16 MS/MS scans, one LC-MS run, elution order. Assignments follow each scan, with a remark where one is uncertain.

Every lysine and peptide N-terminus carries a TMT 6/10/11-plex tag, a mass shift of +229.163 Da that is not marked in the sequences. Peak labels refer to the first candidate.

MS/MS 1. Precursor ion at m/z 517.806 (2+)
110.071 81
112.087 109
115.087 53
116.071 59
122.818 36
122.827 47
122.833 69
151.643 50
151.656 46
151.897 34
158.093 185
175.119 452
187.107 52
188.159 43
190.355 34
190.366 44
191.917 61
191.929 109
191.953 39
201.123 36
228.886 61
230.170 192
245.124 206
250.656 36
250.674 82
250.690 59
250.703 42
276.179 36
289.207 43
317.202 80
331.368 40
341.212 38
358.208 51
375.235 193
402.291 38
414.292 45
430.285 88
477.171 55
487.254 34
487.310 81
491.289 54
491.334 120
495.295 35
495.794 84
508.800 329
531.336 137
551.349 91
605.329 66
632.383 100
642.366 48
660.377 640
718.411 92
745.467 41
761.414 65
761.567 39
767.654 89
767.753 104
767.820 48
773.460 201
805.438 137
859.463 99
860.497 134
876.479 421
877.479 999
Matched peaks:
175.119  y1
375.235  y3
605.329  y5
718.411  y6
317.202  b1
430.285  b2
531.336  b3
660.377  b4
773.460  b5
860.497  b6
158.093  y1-NH3
245.124  y2-NH3
358.208  y3-NH3
487.254  y4-NH3
642.366  b4-H2O
289.207  a1
402.291  a2
632.383  a4
745.467  a5
508.800  precursor-H2O 2+
201.123  int LS
112.087  Imm-R-NH3
230.170  intact tag
Top hit: SLTELSR
Reliability: 95%
Modified residues: only the fixed ones

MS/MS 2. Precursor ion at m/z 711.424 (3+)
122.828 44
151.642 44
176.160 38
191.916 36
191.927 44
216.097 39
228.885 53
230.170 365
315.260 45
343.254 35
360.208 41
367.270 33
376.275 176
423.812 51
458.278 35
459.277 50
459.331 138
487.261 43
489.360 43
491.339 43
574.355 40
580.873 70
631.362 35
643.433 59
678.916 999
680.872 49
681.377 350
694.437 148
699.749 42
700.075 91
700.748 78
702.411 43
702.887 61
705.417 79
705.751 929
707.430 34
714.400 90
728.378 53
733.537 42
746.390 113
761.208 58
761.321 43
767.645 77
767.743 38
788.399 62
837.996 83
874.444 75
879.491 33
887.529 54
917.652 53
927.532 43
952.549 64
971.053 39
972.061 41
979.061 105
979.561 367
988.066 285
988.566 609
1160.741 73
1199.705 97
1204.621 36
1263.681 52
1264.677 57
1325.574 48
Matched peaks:
376.275  y1
489.360  y2
1160.741  y8
580.873  y8 2+
837.996  y13 2+
343.254  b1
458.278  b2
315.260  a1
705.417  precursor-H2O 3+
705.751  precursor-NH3 3+
230.170  intact tag
Top hit: IDGQEVTPFLNSLLK
Reliability: 35%
Next best: IDGQEVTPFLNSLIK, 35%; anything else, 30%
Leucine and isoleucine cannot be told apart here.

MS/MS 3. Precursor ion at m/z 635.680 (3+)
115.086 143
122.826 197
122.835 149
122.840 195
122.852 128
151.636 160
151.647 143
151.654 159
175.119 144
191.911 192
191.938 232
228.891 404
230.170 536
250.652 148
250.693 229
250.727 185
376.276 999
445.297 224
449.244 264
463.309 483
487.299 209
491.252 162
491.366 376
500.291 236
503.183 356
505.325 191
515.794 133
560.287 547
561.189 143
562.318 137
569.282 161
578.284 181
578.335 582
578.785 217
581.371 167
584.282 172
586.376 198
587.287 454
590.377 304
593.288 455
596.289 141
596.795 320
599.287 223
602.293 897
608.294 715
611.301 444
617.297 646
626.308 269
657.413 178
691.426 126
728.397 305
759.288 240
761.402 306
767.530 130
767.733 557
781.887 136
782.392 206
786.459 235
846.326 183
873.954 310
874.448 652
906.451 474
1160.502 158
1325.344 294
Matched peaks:
175.119  y1
906.451  y8
560.287  y10 2+
781.887  y15 2+
586.376  b4
657.413  b5
786.459  b6
500.291  b8 2+
728.397  b12 2+
230.170  intact tag
782.392  y15 2+ iso1
Top hit: ITAAAEGRPVMEFGAR
Reliability: 90%
Modified residues: only the fixed ones

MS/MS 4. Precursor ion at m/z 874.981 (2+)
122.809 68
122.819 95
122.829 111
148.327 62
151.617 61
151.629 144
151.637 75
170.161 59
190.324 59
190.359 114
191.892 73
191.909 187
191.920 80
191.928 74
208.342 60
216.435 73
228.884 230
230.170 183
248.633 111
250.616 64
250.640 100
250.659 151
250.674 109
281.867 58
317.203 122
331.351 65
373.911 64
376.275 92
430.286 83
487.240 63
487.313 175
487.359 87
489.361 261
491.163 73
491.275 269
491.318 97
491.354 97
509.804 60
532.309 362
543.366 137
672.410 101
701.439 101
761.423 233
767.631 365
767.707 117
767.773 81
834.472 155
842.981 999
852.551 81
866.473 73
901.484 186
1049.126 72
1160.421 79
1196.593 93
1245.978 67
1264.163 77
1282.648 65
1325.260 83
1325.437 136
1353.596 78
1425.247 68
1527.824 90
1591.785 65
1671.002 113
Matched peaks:
376.275  y1
489.361  y2
701.439  y4
317.203  b1
430.286  b2
543.366  b3
672.410  b4
901.484  b6
1196.593  b9-CH4SO
842.981  precursor-CH4SO 2+
866.473  precursor-NH3 2+
230.170  intact tag
Top hit: SIIENDM[Oxidation]PDLK
Reliability: 90%
Modified residues: oxidation on M7

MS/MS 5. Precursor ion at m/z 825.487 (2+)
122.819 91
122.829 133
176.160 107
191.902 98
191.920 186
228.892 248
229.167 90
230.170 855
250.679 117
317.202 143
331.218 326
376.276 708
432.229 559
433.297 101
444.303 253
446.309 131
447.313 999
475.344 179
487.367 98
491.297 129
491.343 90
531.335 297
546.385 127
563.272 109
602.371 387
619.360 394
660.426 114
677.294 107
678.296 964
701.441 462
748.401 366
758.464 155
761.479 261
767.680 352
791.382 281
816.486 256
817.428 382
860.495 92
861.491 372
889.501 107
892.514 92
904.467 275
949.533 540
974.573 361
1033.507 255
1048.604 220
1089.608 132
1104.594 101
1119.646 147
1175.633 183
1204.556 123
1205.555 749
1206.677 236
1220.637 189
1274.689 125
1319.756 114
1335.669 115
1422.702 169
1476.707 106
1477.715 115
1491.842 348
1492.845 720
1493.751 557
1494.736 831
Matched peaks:
376.276  y1
475.344  y2
546.385  y3
660.426  y4
761.479  y5
892.514  y6
949.533  y7
1048.604  y8
1119.646  y9
1206.677  y10
1319.756  y11
331.218  b1
444.303  b2
531.335  b3
602.371  b4
701.441  b5
758.464  b6
889.501  b7
1104.594  b9
1175.633  b10
1274.689  b11
816.486  precursor-H2O 2+
230.170  intact tag
Top hit: TLSAVGMTNAVK
Reliability: 99%
Modified residues: only the fixed ones

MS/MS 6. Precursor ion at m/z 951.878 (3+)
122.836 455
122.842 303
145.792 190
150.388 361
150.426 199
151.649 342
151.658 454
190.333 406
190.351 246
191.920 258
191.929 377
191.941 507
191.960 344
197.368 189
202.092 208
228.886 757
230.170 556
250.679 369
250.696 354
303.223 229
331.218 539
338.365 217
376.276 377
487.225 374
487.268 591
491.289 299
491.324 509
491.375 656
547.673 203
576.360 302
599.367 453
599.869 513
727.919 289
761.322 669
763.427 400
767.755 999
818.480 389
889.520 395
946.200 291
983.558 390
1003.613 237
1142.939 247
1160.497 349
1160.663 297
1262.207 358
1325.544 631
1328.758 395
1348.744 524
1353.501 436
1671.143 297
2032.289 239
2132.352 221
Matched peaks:
376.276  y1
576.360  y3
818.480  y5
889.520  y6
1160.663  y9
1328.758  y11
1262.207  y20 2+
331.218  b1
599.367  b7 2+
727.919  b9 2+
763.427  b10 2+
303.223  a1
946.200  precursor-NH3 3+
230.170  intact tag
599.869  b7 2+ iso1
Top hit: TPVTKPDEQAPAGTLALEAEK
Reliability: 90%
Modified residues: only the fixed ones

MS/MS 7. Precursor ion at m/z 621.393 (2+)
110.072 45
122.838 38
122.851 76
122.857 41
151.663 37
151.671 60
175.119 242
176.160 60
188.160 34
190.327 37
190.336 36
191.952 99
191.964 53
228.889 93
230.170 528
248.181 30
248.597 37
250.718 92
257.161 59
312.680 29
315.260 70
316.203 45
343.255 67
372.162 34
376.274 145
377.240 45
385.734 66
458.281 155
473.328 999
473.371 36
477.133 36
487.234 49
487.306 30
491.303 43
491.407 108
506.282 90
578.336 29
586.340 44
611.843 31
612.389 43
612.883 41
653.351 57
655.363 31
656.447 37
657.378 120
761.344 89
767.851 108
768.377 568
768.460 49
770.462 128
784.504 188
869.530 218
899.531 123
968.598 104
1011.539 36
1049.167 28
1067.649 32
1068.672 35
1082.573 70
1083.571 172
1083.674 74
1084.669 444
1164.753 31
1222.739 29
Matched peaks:
175.119  y1
656.447  y6
784.504  y7
899.531  y8
343.255  b1
458.281  b2
586.340  b3
657.378  b4
770.462  b5
869.530  b6
968.598  b7
257.161  y2-NH3
315.260  a1
612.389  precursor-H2O 2+
612.883  precursor-NH3 2+
230.170  intact tag
Top hit: IDQAIVVVR
Reliability: 99%
Modified residues: only the fixed ones

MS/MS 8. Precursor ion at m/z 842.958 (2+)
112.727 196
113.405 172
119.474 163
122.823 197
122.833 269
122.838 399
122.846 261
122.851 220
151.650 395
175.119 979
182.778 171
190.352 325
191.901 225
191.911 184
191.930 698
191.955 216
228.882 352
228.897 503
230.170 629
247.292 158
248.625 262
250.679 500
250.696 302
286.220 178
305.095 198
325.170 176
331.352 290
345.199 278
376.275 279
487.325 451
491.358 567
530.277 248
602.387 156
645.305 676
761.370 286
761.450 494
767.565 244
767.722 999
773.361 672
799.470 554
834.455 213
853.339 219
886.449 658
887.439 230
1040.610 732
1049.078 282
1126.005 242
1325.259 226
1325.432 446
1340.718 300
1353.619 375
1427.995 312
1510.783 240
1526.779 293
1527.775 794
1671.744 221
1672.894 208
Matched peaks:
175.119  y1
799.470  y7
1040.610  y10
1340.718  y13
345.199  b1
530.277  b3
645.305  b4
773.361  b6
886.449  b7
1510.783  b13
230.170  intact tag
Top hit: DANDAGIPVITVDR
Reliability: 90%
Modified residues: only the fixed ones

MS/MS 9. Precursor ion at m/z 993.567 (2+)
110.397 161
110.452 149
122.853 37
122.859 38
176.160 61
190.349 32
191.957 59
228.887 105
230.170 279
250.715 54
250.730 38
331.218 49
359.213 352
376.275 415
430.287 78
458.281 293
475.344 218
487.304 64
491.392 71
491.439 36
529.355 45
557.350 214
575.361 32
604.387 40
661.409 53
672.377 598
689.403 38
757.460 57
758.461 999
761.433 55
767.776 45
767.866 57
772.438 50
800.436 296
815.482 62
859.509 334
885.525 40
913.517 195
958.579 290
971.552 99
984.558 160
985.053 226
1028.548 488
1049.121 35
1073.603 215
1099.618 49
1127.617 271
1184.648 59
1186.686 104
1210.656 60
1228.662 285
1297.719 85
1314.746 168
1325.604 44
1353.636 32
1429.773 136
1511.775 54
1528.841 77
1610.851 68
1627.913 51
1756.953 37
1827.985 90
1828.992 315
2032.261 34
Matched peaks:
376.275  y1
475.344  y2
604.387  y3
661.409  y4
758.461  y5
859.509  y6
958.579  y7
1073.603  y8
1186.686  y9
1314.746  y10
1429.773  y11
1528.841  y12
1627.913  y13
359.213  b1
458.281  b2
557.350  b3
672.377  b4
800.436  b5
913.517  b6
1028.548  b7
1127.617  b8
1228.662  b9
1511.775  b12
1610.851  b13
1297.719  y10-NH3
1210.656  b9-H2O
331.218  a1
430.287  a2
529.355  a3
772.438  a5
885.525  a6
1099.618  a8
984.558  precursor-H2O 2+
985.053  precursor-NH3 2+
230.170  intact tag
Top hit: EVVDQLDVTPGEVK
Reliability: 99%
Modified residues: only the fixed ones

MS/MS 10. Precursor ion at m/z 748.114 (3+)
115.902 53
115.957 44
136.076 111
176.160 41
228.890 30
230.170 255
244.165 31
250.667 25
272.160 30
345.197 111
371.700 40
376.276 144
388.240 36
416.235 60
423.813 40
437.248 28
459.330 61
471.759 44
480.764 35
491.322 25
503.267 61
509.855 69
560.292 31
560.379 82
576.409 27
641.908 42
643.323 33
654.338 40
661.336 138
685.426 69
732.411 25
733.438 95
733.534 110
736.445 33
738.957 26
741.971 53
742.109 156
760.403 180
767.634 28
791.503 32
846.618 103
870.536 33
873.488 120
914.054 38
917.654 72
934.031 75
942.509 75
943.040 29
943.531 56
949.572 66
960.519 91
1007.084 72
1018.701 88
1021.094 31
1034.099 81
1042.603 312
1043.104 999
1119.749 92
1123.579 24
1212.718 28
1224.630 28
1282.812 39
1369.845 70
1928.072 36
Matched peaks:
376.276  y1
733.534  y2
846.618  y3
423.813  y3 2+
917.654  y4
459.330  y4 2+
1018.701  y5
509.855  y5 2+
1119.749  y6
560.379  y6 2+
1282.812  y7
641.908  y7 2+
1369.845  y8
685.426  y8 2+
741.971  y9 2+
791.503  y10 2+
870.536  y12 2+
914.054  y13 2+
949.572  y14 2+
345.197  b1
416.235  b2
503.267  b3
560.292  b4
661.336  b5
760.403  b6
873.488  b7
960.519  b8
1123.579  b9
1224.630  b10
934.031  b14 2+
643.323  b5-H2O
942.509  b8-H2O
388.240  a2
732.411  a6
742.109  precursor-H2O 3+
136.076  Imm-Y
230.170  intact tag
Top hit: DASGTVLSYTTALKK
Reliability: 99%
Modified residues: only the fixed ones

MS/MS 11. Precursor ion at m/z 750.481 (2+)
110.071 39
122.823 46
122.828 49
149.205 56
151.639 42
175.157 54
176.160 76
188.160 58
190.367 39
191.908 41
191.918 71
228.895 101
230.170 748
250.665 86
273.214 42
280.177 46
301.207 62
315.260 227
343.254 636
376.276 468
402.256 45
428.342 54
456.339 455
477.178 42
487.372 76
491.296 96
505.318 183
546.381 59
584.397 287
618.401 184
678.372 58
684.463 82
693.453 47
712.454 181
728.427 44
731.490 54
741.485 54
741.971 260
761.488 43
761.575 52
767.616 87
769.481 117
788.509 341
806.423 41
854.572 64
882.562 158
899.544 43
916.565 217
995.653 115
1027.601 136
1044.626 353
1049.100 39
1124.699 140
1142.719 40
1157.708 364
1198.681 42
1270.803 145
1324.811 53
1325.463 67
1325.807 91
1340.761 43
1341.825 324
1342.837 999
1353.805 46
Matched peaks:
376.276  y1
505.318  y2
618.401  y3
731.490  y4
788.509  y5
916.565  y6
1044.626  y7
1157.708  y8
343.254  b1
456.339  b2
584.397  b3
712.454  b4
769.481  b5
882.562  b6
995.653  b7
899.544  y6-NH3
1027.601  y7-NH3
315.260  a1
428.342  a2
684.463  a4
741.485  a5
854.572  a6
741.971  precursor-NH3 2+
230.170  intact tag
Top hit: LIQQGLLEK
Reliability: 99%
Modified residues: only the fixed ones

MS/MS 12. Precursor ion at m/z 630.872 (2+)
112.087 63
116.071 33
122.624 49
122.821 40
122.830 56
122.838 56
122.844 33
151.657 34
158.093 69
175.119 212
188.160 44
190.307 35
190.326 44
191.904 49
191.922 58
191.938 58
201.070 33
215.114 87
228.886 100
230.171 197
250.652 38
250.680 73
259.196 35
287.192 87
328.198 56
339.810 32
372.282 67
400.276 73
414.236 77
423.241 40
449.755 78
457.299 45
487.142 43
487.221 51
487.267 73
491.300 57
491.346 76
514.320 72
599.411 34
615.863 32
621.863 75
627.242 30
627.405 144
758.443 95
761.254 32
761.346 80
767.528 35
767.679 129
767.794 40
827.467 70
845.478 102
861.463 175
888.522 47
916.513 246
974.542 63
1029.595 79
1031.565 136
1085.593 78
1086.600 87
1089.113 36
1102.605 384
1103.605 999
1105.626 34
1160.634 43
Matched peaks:
175.119  y1
861.463  y9
974.542  y10
287.192  b1
400.276  b2
457.299  b3
514.320  b4
627.405  b5
758.443  b6
845.478  b7
916.513  b8
1029.595  b9
158.093  y1-NH3
215.114  y2-NH3
328.198  y3-NH3
827.467  b7-H2O
259.196  a1
372.282  a2
599.411  a5
888.522  a8
621.863  precursor-H2O 2+
112.087  Imm-R-NH3
230.171  intact tag
Top hit: GLGGLMSAIGR
Reliability: 99%
Modified residues: only the fixed ones

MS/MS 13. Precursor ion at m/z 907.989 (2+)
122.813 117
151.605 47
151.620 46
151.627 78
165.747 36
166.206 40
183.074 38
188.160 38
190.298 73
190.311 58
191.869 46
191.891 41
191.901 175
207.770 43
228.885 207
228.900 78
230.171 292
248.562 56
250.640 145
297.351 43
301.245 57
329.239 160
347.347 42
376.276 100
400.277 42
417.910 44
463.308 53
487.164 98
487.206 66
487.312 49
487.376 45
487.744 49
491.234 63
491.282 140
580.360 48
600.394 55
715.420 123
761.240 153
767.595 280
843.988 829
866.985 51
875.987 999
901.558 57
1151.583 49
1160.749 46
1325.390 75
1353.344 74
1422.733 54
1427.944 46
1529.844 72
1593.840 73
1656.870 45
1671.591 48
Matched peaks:
376.276  y1
463.308  y2
329.239  b1
400.277  b2
487.312  b3
600.394  b4
715.420  b5
1151.583  y8-CH4SO
1422.733  y11-CH4SO
301.245  a1
875.987  precursor-CH4SO 2+
230.171  intact tag
Top hit: VASLDTIM[Oxidation]EM[Oxidation]SK
Reliability: 90%
Modified residues: oxidation on M8 and oxidation on M10

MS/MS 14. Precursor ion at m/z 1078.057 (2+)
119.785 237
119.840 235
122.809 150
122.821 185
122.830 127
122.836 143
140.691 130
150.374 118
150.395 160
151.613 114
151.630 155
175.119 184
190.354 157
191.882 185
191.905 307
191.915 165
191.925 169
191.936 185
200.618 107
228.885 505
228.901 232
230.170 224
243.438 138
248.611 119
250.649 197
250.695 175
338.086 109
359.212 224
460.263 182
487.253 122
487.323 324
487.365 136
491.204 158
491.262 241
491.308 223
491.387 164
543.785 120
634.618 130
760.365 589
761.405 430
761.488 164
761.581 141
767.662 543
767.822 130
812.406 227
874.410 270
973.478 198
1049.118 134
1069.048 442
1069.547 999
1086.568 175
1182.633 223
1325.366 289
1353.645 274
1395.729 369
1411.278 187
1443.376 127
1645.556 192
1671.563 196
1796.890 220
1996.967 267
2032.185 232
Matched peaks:
175.119  y1
812.406  y8
1069.547  y11
1182.633  y12
1395.729  y14
1796.890  y18
359.212  b1
460.263  b2
760.365  b5
874.410  b6
973.478  b7
1086.568  b8
1069.048  precursor-H2O 2+
230.170  intact tag
Top hit: ETANDNVLASVGGFAAAYR
Reliability: 90%
Modified residues: only the fixed ones

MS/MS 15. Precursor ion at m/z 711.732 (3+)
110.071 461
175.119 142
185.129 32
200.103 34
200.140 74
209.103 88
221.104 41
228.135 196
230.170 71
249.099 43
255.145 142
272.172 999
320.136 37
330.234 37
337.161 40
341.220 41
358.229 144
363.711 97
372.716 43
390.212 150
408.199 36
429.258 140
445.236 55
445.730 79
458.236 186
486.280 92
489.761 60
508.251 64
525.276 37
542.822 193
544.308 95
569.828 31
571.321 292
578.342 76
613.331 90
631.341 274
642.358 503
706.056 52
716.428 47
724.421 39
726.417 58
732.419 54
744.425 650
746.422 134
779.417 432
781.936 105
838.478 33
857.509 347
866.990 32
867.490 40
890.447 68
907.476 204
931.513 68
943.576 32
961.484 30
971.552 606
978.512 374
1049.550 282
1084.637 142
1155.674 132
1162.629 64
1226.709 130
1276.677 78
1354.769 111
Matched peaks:
175.119  y1
272.172  y2
458.236  y4
571.321  y5
642.358  y6
779.417  y7
390.212  y7 2+
907.476  y8
978.512  y9
489.761  y9 2+
1049.550  y10
525.276  y10 2+
1162.629  y11
1276.677  y12
358.229  b1
544.308  b2
631.341  b3
744.425  b4
857.509  b5
971.552  b6
1084.637  b7
1155.674  b8
1226.709  b9
1354.769  b10
746.422  b11 2+
781.936  b12 2+
838.478  b13 2+
866.990  b14 2+
931.513  b15 2+
255.145  y2-NH3
890.447  y8-NH3
445.236  y8-H2O 2+
445.730  y8-NH3 2+
961.484  y9-NH3
613.331  b3-H2O
726.417  b4-H2O
330.234  a1
716.428  a4
706.056  precursor-NH3 3+
185.129  int LA
200.103  int AQ
200.140  int LN-CO
209.103  int HA
228.135  int LN
337.161  int AQH
341.220  int LLN
408.199  int AAQH
110.071  Imm-H
230.170  intact tag
867.490  b14 2+ iso1
Top hit: QWSLLNLAAQHALGEPR
Reliability: 99%
Modified residues: only the fixed ones

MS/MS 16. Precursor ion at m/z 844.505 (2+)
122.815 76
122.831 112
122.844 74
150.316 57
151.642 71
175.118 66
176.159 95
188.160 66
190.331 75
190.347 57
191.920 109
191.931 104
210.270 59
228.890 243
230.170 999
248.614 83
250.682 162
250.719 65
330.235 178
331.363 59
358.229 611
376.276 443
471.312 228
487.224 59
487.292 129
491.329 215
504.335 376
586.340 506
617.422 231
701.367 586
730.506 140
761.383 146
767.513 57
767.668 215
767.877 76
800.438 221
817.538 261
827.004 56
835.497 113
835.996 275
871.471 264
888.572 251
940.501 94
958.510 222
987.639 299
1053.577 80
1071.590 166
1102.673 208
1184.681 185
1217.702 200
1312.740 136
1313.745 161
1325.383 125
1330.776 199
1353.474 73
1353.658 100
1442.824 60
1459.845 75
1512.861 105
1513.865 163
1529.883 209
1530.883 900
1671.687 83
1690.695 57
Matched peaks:
376.276  y1
504.335  y2
617.422  y3
730.506  y4
817.538  y5
888.572  y6
987.639  y7
1102.673  y8
1217.702  y9
1330.776  y10
358.229  b1
471.312  b2
586.340  b3
701.367  b4
800.438  b5
871.471  b6
958.510  b7
1071.590  b8
1184.681  b9
1312.740  b10
1313.745  y10-NH3
940.501  b7-H2O
1053.577  b8-H2O
330.235  a1
835.497  precursor-H2O 2+
835.996  precursor-NH3 2+
230.170  intact tag
Top hit: QLDDVASLLQK
Reliability: 99%
Modified residues: only the fixed ones

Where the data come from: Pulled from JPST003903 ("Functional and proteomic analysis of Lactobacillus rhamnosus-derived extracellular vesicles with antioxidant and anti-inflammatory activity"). Organism(s): Lacticaseibacillus rhamnosus. Experimental condition: strain: BS-Pro-8 (KCTC 15876BP); material: bacterial vesicles (extracellular vesicles and cell-derived vesicles, pooled); method: TMT 6-plex, nano-LC C18, Orbitrap Exploris 480; tmt channels: extracellular vesicles and cell-derived vesicles. Digestion was done with trypsin. Dissociation method: HCD.